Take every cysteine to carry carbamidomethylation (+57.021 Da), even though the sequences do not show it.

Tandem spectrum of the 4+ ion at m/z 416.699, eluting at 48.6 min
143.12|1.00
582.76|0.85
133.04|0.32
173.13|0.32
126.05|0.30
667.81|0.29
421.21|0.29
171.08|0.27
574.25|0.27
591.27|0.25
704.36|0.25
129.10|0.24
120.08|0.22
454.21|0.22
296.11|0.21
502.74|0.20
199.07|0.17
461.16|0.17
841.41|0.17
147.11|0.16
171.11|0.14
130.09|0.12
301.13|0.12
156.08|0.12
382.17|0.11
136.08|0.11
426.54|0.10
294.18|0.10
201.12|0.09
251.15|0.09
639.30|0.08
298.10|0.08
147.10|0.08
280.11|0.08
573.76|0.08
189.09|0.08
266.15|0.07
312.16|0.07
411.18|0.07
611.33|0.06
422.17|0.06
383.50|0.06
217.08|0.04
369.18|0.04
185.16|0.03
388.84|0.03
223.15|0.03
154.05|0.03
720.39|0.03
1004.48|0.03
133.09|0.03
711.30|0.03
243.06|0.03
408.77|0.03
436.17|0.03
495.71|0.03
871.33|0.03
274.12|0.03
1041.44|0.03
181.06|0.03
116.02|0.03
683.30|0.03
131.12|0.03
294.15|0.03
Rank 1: ESLGLCYHLHCFK, probability 0.99
Modifications: only the fixed ones
Calculated mass: 1662.7647 Da
Cleavages seen: 11 of 12
Protein match: LIM domain only protein 7 (LMO7, Q8WWI1)
Neutral mass: 1662.767 Da
Stretches of unproven order: E1-S2
Fragment annotation:
143.12|1.00 [internal LG-CO]
582.76|0.85 [y8^2]
133.04|0.32 [imm C(cam)]
173.13|0.32 [internal SL-CO]
126.05|0.30 [?]
667.81|0.29 [y10^2]
421.21|0.29 [y6^2]
171.08|0.27 [?]
574.25|0.27 [y4-NH3]
591.27|0.25 [y4]
704.36|0.25 [y5]
129.10|0.24 [y1-H2O]
120.08|0.22 [imm F]
454.21|0.22 [y3]
296.11|0.21 [?]
502.74|0.20 [y7^2]
199.07|0.17 [b2-H2O]
461.16|0.17 [internal CYH]
841.41|0.17 [y6]
147.11|0.16 [y1]
171.11|0.14 [internal LG]
130.09|0.12 [y1-NH3]
301.13|0.12 [internal YH]
156.08|0.12 [?]
382.17|0.11 [?]
136.08|0.11 [imm Y]
426.54|0.10 [y9^3]
294.18|0.10 [y2]
201.12|0.09 [internal SL]
251.15|0.09 [internal HL]
639.30|0.08 [y9^2]
298.10|0.08 [internal HC]
147.10|0.08 [?]
280.11|0.08 [?]
573.76|0.08 [?]
189.09|0.08 [a2]
266.15|0.07 [?]
312.16|0.07 [b3-H2O]
411.18|0.07 [internal LHC]
611.33|0.06 [?]
422.17|0.06 [?]
383.50|0.06 [?]
217.08|0.04 [b2]
369.18|0.04 [b4-H2O]
185.16|0.03 [?]
388.84|0.03 [y8^3]
223.15|0.03 [internal HL-CO]
154.05|0.03 [?]
720.39|0.03 [?]
1004.48|0.03 [y7]
133.09|0.03 [?]
711.30|0.03 [?]
243.06|0.03 [?]
408.77|0.03 [?]
436.17|0.03 [?]
495.71|0.03 [?]
871.33|0.03 [?]
274.12|0.03 [internal LC]
1041.44|0.03 [?]
181.06|0.03 [?]
116.02|0.03 [?]
683.30|0.03 [?]
131.12|0.03 [?]
294.15|0.03 [?]

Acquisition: Organism of origin: Homo sapiens. Experimental condition: run type: fraction series; material: primary fibroblasts, quiescent; genotype: mixed 1:1: Atg5 knockout and wild type with vector; method: SILAC 13C6 Arg/Lys heavy (wild type) vs light (Atg5-/-), high-pH fractionation, Q Exactive; silac mix: heavy wild type plus vector, light Atg5-/-; fraction: fraction 5. MS2 fragmentation method: HCD.